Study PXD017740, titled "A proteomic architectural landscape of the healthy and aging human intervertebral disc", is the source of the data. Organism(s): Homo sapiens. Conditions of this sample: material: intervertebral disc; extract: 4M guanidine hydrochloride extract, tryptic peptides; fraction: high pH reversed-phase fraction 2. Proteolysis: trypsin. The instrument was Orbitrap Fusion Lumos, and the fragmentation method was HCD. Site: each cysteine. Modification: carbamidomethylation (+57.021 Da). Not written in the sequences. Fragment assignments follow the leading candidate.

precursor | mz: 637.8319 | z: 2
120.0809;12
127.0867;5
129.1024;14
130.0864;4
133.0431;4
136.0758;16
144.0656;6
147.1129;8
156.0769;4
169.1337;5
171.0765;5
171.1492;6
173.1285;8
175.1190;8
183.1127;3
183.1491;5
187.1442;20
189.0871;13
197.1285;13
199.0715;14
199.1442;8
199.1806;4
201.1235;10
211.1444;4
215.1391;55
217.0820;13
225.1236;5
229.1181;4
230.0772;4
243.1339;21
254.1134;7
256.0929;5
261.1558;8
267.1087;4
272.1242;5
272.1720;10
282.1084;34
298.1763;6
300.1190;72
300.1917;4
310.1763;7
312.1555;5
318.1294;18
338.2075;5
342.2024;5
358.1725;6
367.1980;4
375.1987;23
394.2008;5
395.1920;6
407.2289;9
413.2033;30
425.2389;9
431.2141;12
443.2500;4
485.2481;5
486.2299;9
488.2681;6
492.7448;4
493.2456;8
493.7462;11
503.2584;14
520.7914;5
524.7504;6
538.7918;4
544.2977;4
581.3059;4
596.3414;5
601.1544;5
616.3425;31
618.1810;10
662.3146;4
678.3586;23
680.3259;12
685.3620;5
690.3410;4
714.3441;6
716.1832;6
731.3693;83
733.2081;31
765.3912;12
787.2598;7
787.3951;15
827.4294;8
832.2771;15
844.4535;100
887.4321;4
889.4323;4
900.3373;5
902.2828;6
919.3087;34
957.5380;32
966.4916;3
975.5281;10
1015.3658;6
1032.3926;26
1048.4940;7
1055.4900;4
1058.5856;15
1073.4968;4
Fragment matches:
147.1129 → y(1) +K
261.1558 → y(2) +N
375.1987 → y(3) +N
503.2584 → y(4) +Q
616.3425 → y(5) +L
731.3693 → y(6) +D
844.4535 → y(7) +L
957.5380 → y(8) +L
1058.5856 → y(9) +T
217.0820 → b(2) +DT
318.1294 → b(3) +T
431.2141 → b(4) +L
544.2977 → b(5) +L
129.1024 → y(1)-H2O
130.0864 → y(1)-NH3
358.1725 → y(3)-NH3
485.2481 → y(4)-H2O
486.2299 → y(4)-NH3
714.3441 → y(6)-NH3
827.4294 → y(7)-NH3
520.7914 → y(9)-H2O++
199.0715 → b(2)-H2O
300.1190 → b(3)-H2O
413.2033 → b(4)-H2O
189.0871 → a(2)
187.1442 → internal TL-CO
197.1285 → internal TL-H2O
201.1235 → internal LD-CO
215.1391 → internal TL
229.1181 → internal LD
342.2024 → internal LLD
443.2500 → internal TLLD
Leading candidate: DTTLLDLQNNK 99%
Mods: none
Theoretical neutral mass: 1273.6514 Da
Precursor mass error: -1.7 ppm
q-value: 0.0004
From protein: Decorin (DCN, P07585)
Protein positions: 82-92
Taxon: Homo sapiens
Residues whose order the peaks leave open: D1-T2